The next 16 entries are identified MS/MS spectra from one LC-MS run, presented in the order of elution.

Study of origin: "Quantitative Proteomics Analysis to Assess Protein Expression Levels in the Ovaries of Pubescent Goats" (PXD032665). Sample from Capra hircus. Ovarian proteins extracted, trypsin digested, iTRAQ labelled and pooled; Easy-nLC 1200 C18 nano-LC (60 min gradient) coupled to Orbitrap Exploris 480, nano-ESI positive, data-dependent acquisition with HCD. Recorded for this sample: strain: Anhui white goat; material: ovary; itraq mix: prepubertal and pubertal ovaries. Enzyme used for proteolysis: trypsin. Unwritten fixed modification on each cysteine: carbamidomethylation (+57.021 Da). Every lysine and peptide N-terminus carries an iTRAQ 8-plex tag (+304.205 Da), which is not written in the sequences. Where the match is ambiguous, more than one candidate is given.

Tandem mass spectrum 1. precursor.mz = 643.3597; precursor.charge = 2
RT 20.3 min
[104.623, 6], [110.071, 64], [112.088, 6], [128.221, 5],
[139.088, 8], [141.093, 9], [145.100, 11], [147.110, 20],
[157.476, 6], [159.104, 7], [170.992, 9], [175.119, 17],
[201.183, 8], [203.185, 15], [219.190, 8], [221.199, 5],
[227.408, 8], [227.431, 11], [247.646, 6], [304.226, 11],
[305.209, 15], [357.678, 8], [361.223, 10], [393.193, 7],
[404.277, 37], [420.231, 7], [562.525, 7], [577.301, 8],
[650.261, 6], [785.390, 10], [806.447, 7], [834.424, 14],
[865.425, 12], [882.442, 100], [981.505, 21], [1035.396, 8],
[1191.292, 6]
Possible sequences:
- VPAHSESVR (confidence 0.98)
Chemical formula: C48[13C]7H92N17[15N]O17; Bond coverage: 6 of 8
Fragment matches:
mz,ion
110.071,imm H
112.088,imm R-NH3
175.119,y(1)
357.678,y(6)²⁺
361.223,y(3)
393.193,y(7)²⁺
404.277,b(1)
577.301,y(5)
785.390,y(7)
865.425,y(8)-NH3
882.442,y(8)

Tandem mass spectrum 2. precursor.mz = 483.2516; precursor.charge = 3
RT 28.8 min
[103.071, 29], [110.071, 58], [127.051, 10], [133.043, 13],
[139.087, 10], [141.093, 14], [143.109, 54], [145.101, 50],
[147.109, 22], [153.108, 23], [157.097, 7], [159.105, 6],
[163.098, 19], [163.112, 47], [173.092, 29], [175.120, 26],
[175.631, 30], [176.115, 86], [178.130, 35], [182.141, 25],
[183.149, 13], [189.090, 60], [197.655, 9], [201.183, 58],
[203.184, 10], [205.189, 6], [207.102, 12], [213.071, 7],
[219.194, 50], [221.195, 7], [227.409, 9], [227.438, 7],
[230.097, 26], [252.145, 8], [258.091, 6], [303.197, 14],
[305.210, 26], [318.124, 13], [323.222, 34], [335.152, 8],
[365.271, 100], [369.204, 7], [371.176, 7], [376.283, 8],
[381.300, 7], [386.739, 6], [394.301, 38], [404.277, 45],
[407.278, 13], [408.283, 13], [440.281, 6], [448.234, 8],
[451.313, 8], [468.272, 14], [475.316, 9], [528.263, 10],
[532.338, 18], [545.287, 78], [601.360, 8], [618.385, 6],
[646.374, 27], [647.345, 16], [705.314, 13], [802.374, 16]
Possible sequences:
- VAGNPCPICR (confidence 0.99)
Chemical formula: C53[13C]7H102N19[15N]O17S2; Bond coverage: 9 of 9
Fragment matches:
mz,ion
133.043,imm C(cam)
175.120,y(1)
305.210,intact tag
318.124,y(2)-NH3
335.152,y(2)
376.283,a(1)
404.277,b(1)
448.234,y(3)
475.316,b(2)
528.263,y(4)-NH3
532.338,b(3)
545.287,y(4)
618.385,a(4)
646.374,b(4)
705.314,y(5)
802.374,y(6)

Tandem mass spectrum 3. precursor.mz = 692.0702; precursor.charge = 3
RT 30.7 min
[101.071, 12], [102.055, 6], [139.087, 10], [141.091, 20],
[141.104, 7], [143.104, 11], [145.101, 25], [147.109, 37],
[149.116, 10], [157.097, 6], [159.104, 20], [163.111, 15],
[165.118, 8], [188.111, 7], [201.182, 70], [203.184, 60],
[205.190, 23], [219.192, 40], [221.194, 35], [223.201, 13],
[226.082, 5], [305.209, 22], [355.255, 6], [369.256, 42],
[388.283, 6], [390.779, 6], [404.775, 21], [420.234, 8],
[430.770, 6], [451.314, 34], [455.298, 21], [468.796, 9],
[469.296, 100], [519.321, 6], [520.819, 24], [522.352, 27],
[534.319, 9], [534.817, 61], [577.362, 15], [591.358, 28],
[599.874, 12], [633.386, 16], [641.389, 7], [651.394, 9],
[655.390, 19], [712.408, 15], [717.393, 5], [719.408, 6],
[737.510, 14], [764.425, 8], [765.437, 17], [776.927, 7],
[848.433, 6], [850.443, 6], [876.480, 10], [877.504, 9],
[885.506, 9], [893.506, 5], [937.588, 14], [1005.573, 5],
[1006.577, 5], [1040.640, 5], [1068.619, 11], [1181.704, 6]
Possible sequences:
- KAEMLQNEAK (confidence 0.99)
Chemical formula: C69[13C]21H156N23[15N]3O26S; Bond coverage: 9 of 9
Fragment matches:
mz,ion
101.071,imm Q
102.055,imm E
305.209,intact tag
369.256,b(1)²⁺
404.775,b(2)²⁺
451.314,y(1)
469.296,b(3)²⁺
522.352,y(2)
534.817,b(4)²⁺
591.358,b(5)²⁺
633.386,y(3)-H2O
651.394,y(3)
655.390,b(6)²⁺
712.408,b(7)²⁺
737.510,b(1)
765.437,y(4)
776.927,b(8)²⁺
876.480,y(5)-NH3
893.506,y(5)
937.588,b(3)
1006.577,y(6)
1068.619,b(4)
1181.704,b(5)

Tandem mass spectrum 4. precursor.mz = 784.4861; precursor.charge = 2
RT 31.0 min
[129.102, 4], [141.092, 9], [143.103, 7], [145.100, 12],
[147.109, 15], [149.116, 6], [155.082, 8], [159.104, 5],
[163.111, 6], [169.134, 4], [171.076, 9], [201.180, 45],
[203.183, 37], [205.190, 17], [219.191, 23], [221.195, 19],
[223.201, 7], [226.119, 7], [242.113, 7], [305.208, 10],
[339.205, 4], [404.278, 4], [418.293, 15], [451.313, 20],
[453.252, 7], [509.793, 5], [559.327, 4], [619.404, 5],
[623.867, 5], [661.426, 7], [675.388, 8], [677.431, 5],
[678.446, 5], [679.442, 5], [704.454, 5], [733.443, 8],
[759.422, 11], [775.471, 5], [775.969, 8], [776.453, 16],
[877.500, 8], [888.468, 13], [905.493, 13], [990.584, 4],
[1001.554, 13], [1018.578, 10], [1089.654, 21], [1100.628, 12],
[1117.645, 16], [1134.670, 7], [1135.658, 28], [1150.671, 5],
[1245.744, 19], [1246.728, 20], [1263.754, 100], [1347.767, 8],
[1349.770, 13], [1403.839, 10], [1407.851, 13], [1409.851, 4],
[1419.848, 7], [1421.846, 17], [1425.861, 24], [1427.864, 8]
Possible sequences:
- LSRDELVK (confidence 0.98)
Chemical formula: C55[13C]14H122N18[15N]2O20; Bond coverage: 6 of 7
Fragment matches:
mz,ion
418.293,b(1)
451.313,y(1)
453.252,b(5)²⁺
509.793,b(6)²⁺
559.327,b(7)²⁺
661.426,b(3)
759.422,b(4)-NH3
775.471,parent-H2O²⁺
775.969,parent-NH3²⁺
776.453,b(4)
877.500,a(5)
888.468,b(5)-NH3
905.493,b(5)
990.584,a(6)
1001.554,b(6)-NH3
1018.578,b(6)
1089.654,a(7)
1100.628,b(7)-NH3
1117.645,b(7)
1150.671,y(7)

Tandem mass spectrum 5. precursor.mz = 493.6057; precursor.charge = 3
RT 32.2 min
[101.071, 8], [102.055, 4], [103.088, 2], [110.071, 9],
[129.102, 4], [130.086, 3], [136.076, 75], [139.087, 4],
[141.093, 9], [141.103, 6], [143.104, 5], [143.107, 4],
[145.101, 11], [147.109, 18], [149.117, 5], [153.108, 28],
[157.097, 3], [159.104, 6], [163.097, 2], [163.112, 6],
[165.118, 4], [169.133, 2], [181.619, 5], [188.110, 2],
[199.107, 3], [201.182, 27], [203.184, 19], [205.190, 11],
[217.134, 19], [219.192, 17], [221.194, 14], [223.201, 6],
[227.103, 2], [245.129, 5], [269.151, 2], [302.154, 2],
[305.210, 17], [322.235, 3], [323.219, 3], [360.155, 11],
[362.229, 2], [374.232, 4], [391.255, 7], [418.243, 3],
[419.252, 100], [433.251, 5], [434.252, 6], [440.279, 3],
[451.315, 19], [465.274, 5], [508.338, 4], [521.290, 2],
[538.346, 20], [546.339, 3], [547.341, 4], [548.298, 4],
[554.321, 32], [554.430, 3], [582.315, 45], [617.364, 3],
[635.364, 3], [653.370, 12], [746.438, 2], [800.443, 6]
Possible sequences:
- NYPFDSK (confidence 0.99)
Chemical formula: C54[13C]14H103N15[15N]2O19; Bond coverage: 6 of 6
Fragment matches:
mz,ion
136.076,imm Y
217.134,int(PF-CO)
245.129,int(PF)
305.210,intact tag
360.155,int(PFD)
391.255,a(1)
419.252,b(1)
451.315,y(1)
538.346,y(2)
554.321,a(2)
582.315,b(2)
635.364,y(3)-H2O
653.370,y(3)
800.443,y(4)

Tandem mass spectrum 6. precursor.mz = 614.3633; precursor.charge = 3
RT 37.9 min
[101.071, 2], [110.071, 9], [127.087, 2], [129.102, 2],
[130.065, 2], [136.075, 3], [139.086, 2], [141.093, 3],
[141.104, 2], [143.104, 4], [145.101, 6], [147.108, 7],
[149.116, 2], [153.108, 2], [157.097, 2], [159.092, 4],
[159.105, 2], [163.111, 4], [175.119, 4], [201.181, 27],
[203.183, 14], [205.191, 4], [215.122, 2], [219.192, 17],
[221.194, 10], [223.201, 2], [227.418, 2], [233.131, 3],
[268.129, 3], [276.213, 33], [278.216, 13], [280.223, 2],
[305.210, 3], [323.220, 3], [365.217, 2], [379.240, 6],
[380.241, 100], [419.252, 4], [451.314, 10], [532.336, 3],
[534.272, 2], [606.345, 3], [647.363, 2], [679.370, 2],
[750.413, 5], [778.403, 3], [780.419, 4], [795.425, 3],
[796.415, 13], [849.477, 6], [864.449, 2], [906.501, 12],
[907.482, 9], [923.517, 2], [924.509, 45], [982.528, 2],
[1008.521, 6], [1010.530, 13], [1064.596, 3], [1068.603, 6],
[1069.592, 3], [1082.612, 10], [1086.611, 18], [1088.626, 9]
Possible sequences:
- NLM(+15.99)NAVVQTVK (confidence 0.90)
Chemical formula: C66[13C]14H141N21[15N]2O23S; Bond coverage: 5 of 10
Fragment matches:
mz,ion
101.071,imm Q
305.210,intact tag
419.252,b(1)
451.314,y(1)
532.336,b(2)
679.370,b(3)
864.449,b(5)

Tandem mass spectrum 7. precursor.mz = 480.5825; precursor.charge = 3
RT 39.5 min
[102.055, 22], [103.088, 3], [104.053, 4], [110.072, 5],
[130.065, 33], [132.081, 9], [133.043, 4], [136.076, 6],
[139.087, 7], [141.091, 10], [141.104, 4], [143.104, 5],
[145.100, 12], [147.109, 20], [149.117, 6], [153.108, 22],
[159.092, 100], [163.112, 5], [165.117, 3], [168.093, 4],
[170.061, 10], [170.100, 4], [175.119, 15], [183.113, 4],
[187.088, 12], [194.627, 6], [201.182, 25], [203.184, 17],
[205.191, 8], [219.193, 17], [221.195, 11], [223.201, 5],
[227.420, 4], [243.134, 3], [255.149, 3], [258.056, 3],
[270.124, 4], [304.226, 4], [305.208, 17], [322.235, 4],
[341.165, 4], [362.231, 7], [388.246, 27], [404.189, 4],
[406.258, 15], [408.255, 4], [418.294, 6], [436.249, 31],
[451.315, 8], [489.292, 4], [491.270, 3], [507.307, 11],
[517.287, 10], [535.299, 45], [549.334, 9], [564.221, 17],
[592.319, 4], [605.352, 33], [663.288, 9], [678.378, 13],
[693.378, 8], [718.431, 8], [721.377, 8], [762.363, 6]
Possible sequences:
- MIEVVCNDR (confidence 0.90)
Chemical formula: C52[13C]7H102N17[15N]O19S2; Bond coverage: 7 of 8
Fragment matches:
mz,ion
102.055,imm E
104.053,imm M
133.043,imm C(cam)
175.119,y(1)
404.189,y(3)
408.255,a(1)
436.249,b(1)
549.334,b(2)
564.221,y(4)
663.288,y(5)
678.378,b(3)
762.363,y(6)

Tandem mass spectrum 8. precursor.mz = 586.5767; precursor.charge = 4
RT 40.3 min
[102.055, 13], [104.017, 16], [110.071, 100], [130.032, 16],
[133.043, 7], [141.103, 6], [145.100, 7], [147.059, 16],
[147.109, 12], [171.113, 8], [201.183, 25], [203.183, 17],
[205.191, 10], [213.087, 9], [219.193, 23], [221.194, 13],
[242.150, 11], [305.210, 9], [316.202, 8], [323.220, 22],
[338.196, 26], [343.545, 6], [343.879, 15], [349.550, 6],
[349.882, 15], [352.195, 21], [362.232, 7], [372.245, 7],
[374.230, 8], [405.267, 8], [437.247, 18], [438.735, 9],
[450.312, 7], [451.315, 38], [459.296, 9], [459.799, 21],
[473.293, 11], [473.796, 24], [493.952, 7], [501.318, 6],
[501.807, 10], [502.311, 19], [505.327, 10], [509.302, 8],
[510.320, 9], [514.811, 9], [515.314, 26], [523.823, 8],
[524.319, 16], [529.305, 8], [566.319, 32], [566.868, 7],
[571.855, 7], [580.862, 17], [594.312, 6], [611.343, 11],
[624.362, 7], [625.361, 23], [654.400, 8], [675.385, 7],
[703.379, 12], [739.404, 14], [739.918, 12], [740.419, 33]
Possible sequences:
- GFGHIGIAVPDVHGACK (confidence 0.99)
Chemical formula: C91[13C]14H167N29[15N]2O27S; Bond coverage: 11 of 16
Fragment matches:
mz,ion
110.071,imm H
133.043,imm C(cam)
242.150,int(GIA)
305.210,intact tag
352.195,b(4)²⁺
362.232,b(1)
437.247,b(6)²⁺
438.735,y(5)²⁺
451.315,y(1)
509.302,b(2)
529.305,b(8)²⁺
566.319,b(3)
594.312,y(8)²⁺
611.343,y(2)
675.385,a(4)
703.379,b(4)
739.404,y(4)

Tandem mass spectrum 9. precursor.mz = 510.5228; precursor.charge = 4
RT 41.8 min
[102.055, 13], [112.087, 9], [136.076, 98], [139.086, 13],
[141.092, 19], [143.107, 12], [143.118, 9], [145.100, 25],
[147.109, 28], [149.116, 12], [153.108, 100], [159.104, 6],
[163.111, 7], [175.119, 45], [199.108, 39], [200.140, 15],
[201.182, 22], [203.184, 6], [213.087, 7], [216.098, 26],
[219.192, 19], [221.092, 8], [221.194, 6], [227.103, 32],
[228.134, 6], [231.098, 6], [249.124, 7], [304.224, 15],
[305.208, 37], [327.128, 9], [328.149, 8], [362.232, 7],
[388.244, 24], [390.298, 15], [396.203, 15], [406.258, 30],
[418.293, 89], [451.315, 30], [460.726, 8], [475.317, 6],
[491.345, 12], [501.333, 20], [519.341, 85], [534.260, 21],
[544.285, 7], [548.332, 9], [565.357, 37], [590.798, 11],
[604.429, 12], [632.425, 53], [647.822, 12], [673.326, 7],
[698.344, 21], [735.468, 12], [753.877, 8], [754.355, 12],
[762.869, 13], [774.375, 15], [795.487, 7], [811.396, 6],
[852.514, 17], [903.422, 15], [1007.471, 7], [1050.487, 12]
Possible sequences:
- LPETNLFETEETRR (confidence 0.99)
Chemical formula: C81[13C]7H143N24[15N]O30; Bond coverage: 9 of 13
Fragment matches:
mz,ion
102.055,imm E
112.087,imm R-NH3
175.119,y(1)
328.149,int(PET)
390.298,a(1)
396.203,y(6)²⁺
418.293,b(1)
460.726,y(7)²⁺
534.260,y(8)²⁺
544.285,y(4)-NH3
590.798,y(9)²⁺
647.822,y(10)²⁺
673.326,y(5)-NH3
698.344,y(11)²⁺
754.355,y(12)-NH3²⁺
762.869,y(12)²⁺
774.375,y(6)-NH3
811.396,y(13)²⁺
903.422,y(7)-NH3
1050.487,y(8)-NH3

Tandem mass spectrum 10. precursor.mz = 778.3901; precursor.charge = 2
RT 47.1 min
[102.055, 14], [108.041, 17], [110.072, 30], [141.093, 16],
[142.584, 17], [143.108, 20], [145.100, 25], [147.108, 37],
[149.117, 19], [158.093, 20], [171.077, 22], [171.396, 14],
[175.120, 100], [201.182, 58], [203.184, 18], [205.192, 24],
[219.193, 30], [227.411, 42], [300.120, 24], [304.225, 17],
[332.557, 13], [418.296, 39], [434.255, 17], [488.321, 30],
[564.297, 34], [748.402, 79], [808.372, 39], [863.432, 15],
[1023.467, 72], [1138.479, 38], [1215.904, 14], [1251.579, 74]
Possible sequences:
- LDCDMESIIR (confidence 0.99)
Chemical formula: C57[13C]7H110N17[15N]O22S2; Bond coverage: 6 of 9
Fragment matches:
mz,ion
102.055,imm E
158.093,y(1)-NH3
175.120,y(1)
418.296,b(1)
488.321,y(4)
748.402,y(6)
808.372,b(4)
863.432,y(7)
1023.467,y(8)
1138.479,y(9)

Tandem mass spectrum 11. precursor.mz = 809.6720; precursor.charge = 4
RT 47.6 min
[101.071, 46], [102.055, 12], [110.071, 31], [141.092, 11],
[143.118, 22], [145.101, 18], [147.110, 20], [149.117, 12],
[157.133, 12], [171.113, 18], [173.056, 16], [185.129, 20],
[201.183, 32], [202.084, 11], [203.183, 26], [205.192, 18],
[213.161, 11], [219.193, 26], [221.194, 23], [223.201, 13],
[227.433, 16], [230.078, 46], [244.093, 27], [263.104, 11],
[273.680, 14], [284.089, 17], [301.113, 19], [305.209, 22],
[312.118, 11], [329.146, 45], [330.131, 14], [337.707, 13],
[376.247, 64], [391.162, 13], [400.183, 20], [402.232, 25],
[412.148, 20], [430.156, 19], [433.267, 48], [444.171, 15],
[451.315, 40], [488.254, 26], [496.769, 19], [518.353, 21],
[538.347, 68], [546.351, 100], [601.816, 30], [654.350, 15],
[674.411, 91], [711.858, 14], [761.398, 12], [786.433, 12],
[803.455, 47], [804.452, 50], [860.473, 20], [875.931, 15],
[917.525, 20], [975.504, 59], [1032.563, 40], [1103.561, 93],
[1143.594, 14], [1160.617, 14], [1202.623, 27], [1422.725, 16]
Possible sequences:
- AGLQEGDQVLAVNDVDFQDIEHSK (confidence 0.99)
Chemical formula: C126[13C]14H223N37[15N]2O48; Bond coverage: 19 of 23
Fragment matches:
mz,ion
101.071,imm Q
102.055,imm E
110.071,imm H
143.118,int(GL-CO)
157.133,int(LA-CO)
171.113,int(GL)
173.056,int(GD)
185.129,int(LA)
213.161,int(VL)
230.078,int(ND)
244.093,int(DQ)
263.104,int(DF)
301.113,int(GDQ)
305.209,intact tag
329.146,int(VND)
330.131,int(DVD)
376.247,b(1)
391.162,int(DFQ)
400.183,int(GDQV)
430.156,int(QEGD)
433.267,b(2)
444.171,int(NDVD)
451.315,y(1)
518.353,a(3)
538.347,y(2)
546.351,b(3)
654.350,y(8)²⁺
674.411,b(4)
711.858,y(9)²⁺
761.398,y(10)²⁺
786.433,b(5)-NH3
803.455,b(5)
804.452,y(4)
860.473,b(6)
875.931,y(12)²⁺
917.525,y(5)
975.504,b(7)
1032.563,y(6)
1103.561,b(8)
1143.594,y(7)-NH3
1160.617,y(7)
1202.623,b(9)
1422.725,y(9)

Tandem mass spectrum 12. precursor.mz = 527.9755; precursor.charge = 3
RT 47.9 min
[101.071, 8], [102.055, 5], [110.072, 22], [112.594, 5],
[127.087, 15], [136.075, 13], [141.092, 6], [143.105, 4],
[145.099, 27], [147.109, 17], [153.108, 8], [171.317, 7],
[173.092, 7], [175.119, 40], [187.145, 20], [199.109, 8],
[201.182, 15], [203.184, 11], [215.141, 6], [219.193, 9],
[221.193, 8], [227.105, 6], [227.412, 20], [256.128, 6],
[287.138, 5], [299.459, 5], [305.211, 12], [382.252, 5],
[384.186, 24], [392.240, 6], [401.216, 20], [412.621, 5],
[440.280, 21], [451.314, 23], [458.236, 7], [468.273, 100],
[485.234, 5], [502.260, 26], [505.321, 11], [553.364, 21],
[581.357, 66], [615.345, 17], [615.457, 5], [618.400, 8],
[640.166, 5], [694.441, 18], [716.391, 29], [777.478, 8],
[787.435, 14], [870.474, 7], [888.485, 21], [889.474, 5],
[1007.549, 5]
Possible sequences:
- YLITATLTPER (confidence 0.99)
Chemical formula: C65[13C]7H120N17[15N]O21; Bond coverage: 9 of 10
Fragment matches:
mz,ion
102.055,imm E
136.075,imm Y
145.099,int(TA-CO)
173.092,int(TA)
175.119,y(1)
287.138,y(2)-NH3
305.211,intact tag
384.186,y(3)-NH3
401.216,y(3)
440.280,a(1)
468.273,b(1)
485.234,y(4)-NH3
502.260,y(4)
553.364,a(2)
581.357,b(2)
615.345,y(5)
694.441,b(3)
716.391,y(6)
777.478,b(4)-H2O
787.435,y(7)
870.474,y(8)-H2O
888.485,y(8)

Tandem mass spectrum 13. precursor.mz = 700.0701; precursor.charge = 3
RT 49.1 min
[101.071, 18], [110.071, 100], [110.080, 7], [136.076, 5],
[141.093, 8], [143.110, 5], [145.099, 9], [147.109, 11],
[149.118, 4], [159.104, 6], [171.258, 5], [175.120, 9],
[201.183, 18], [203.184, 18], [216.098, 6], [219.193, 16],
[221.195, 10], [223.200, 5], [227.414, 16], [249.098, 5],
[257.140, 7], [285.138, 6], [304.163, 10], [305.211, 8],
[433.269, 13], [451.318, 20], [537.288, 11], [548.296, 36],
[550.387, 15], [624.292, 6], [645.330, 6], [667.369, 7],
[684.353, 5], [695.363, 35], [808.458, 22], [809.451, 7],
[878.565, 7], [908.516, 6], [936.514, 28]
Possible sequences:
- QDFIQHFSQIVK (confidence 0.99)
Chemical formula: C83[13C]14H152N24[15N]2O25; Bond coverage: 9 of 11
Fragment matches:
mz,ion
101.071,imm Q
110.071,imm H
216.098,int(SQ)
305.211,intact tag
433.269,b(1)
451.318,y(1)
537.288,b(6)²⁺
548.296,b(2)
550.387,y(2)
645.330,b(8)-H2O²⁺
667.369,a(3)
695.363,b(3)
808.458,b(4)
878.565,y(5)
908.516,a(5)
936.514,b(5)

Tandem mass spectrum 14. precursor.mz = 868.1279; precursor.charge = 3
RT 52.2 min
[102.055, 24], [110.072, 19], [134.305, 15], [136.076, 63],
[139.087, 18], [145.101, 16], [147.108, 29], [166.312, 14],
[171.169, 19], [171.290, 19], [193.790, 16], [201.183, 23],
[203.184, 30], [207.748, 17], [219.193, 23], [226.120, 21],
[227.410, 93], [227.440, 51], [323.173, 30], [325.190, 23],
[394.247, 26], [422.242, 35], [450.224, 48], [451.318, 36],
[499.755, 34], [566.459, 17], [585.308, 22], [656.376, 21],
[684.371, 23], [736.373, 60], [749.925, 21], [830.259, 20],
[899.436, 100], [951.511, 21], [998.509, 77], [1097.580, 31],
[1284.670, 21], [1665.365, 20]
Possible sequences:
- DTSQYVVGELAALENEQK (confidence 0.90)
Chemical formula: C99[13C]14H184N28[15N]2O39; Bond coverage: 6 of 17
Fragment matches:
mz,ion
102.055,imm E
136.076,imm Y
451.318,y(1)
736.373,b(4)
899.436,b(5)
951.511,y(5)
998.509,b(6)
1097.580,b(7)

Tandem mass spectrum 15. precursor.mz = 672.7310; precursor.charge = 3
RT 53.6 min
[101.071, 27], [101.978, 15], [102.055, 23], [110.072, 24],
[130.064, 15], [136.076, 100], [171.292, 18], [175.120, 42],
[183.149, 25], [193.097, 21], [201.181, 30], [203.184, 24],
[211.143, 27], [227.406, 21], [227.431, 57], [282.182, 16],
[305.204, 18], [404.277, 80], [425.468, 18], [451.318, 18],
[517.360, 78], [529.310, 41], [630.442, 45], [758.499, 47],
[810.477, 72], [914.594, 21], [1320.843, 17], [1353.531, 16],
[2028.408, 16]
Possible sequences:
- VLIQVGYEPLAPTVGR (confidence 0.99)
Chemical formula: C86[13C]7H154N23[15N]O25; Bond coverage: 8 of 15
Fragment matches:
mz,ion
101.071,imm Q
102.055,imm E
136.076,imm Y
175.120,y(1)
183.149,int(PL-CO)
211.143,int(PL)
404.277,b(1)
517.360,b(2)
529.310,y(5)
630.442,b(3)
758.499,b(4)
810.477,y(8)
914.594,b(6)

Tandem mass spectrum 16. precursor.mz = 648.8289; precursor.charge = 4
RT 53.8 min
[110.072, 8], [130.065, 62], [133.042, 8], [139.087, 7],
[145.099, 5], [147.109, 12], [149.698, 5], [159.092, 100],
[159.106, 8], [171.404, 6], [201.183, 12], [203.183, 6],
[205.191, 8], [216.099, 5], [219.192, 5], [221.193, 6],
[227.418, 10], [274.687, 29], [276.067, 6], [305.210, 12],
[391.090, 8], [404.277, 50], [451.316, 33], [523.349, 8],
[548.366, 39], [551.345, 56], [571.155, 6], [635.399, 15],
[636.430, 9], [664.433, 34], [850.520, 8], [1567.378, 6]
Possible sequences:
- VFIWTCDDASGNTWSPK (confidence 0.90)
Chemical formula: C103[13C]14H174N28[15N]2O34S; Bond coverage: 6 of 16
Fragment matches:
mz,ion
133.042,imm C(cam)
159.092,imm W
274.687,y(2)²⁺
305.210,intact tag
391.090,int(CDD)
404.277,b(1)
451.316,y(1)
523.349,a(2)
548.366,y(2)
551.345,b(2)
635.399,y(3)
636.430,a(3)
664.433,b(3)